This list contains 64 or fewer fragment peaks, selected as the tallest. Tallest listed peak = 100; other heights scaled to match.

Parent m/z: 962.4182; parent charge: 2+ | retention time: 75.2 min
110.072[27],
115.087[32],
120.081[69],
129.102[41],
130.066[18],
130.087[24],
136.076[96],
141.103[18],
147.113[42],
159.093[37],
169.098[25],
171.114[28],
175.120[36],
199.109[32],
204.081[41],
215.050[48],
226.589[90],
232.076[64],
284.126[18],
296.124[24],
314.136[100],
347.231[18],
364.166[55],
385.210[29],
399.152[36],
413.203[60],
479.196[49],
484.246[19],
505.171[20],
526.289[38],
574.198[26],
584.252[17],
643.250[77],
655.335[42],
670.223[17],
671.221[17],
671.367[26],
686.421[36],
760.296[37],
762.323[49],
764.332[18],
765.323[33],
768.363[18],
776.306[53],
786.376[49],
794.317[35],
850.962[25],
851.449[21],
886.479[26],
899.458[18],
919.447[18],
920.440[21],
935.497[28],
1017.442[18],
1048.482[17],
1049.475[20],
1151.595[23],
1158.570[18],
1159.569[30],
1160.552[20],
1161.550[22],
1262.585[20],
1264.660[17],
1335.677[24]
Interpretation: AC[Carbamidomethyl]PTDVLEMIPW[Dioxidation]DGC[Carbamidomethyl]K (25%) or AC[Carbamidomethyl]PTDVLEM[Dioxidation]IPWDGC[Carbamidomethyl]K (15%)
Positional isomers that this scan does not fully resolve.
Ions assigned under the best match:
* 147.113 = y1
* 364.166 = y3
* 479.196 = y4
* 794.317 = y6
* 584.252 = y9^2
* 232.076 = b2
* 1017.442 = b9
* 129.102 = y1-H2O
* 130.087 = y1-NH3
* 776.306 = y6-H2O
* 204.081 = a2
* 296.124 = int. PTD-H2O
* 314.136 = int. PTD
* 413.203 = int. PTDV
* 526.289 = int. PTDVL
* 655.335 = int. PTDVLE
* 159.093 = W immonium

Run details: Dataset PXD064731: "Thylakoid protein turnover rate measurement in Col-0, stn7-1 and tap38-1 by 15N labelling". Source species: Arabidopsis thaliana. The sample: strain: Col-0; genotype: wild type; treatment: 15N metabolic labelling. Protein cleavage by trypsin. Instrument = Orbitrap Exploris 240; fragmentation = HCD.